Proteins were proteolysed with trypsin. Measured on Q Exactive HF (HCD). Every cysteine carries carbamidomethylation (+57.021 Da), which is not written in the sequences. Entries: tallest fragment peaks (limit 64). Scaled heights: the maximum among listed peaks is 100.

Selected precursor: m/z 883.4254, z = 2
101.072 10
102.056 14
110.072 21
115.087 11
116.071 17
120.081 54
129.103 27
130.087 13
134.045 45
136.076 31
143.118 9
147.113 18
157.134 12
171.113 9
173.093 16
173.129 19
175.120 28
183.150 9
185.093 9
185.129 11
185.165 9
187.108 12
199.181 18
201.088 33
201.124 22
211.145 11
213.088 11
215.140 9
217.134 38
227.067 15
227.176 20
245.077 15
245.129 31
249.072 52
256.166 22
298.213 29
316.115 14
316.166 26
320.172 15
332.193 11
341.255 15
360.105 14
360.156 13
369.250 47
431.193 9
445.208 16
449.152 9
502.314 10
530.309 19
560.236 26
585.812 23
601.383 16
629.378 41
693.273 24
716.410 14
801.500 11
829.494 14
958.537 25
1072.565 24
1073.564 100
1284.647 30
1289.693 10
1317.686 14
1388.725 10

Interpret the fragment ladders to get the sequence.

The precursor ion at m/z 883.4254 carries charge 2+, so its neutral mass is 1764.836 Da.

y series | from C-terminus | start H2O + H+ (19.018):
y1 134.045: +115.027 = D
y2 249.072: +115.027 = D
y4 449.152: +200.080 = a mass that would fit A + E
y6 693.273: +244.121 = a mass that would fit F + P, or L/I + M
Last y -> MH+ (whole peptide): 1072.57 = an open gap

Reading the b ions from the N-terminus, with a proton (1.007) as the start:
b2 320.172: +319.165 = a mass that would fit R + Y
b4 530.309: +210.137 = a mass that would fit L/I + P
b5 629.378: +99.069 = V
b6 716.410: +87.032 = S
b7 829.494: +113.084 = L/I
b8 958.537: +129.043 = E
b9 1073.564: +115.027 = D
b11 1317.686: +244.122 = a mass that would fit F + P, or L/I + M
b12 1388.725: +71.039 = A
Going from the last b ion to the whole peptide (MH+ minus water): 359.11 = an open gap

Joining the ladders at b 1388.725 and y 249.072: 129.05 = E

These singly charged ions give only part of the sequence: [319.165][210.137]VSLED[244.122]AEDD. Any L could be I.

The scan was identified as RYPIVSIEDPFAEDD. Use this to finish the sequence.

Gap 319.165 -> RY (319.164)
Gap 210.137 -> PI (210.137)
Gap 244.122 -> PF (244.121)
The peptide's calculated mass is 1764.821 Da.

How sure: 99%
Labelled peaks:
- 134.05: y1+ +D
- 249.07: y2+ +D
- 449.15: y4+ +AE
- 693.27: y6+ +PF
- 320.17: b2+ +RY
- 530.31: b4+ +PI
- 629.38: b5+ +V
- 716.41: b6+ +S
- 829.49: b7+ +I
- 958.54: b8+ +E
- 1073.56: b9+ +D
- 585.81: b10++ +P
- 1317.69: b11+ +F
- 1388.73: b12+ +A
- 360.11: y3-H2O+
- 502.31: a4+
- 601.38: a5+
- 801.50: a7+
- 1289.69: a11+
- 316.12: int. AED
- 316.17: int. PFA
- 360.16: int. DPF
- 431.19: int. DPFA
- 445.21: int. PFAE
- 560.24: int. PFAED
- 102.06: immonium E
- 120.08: immonium F
- 136.08: immonium Y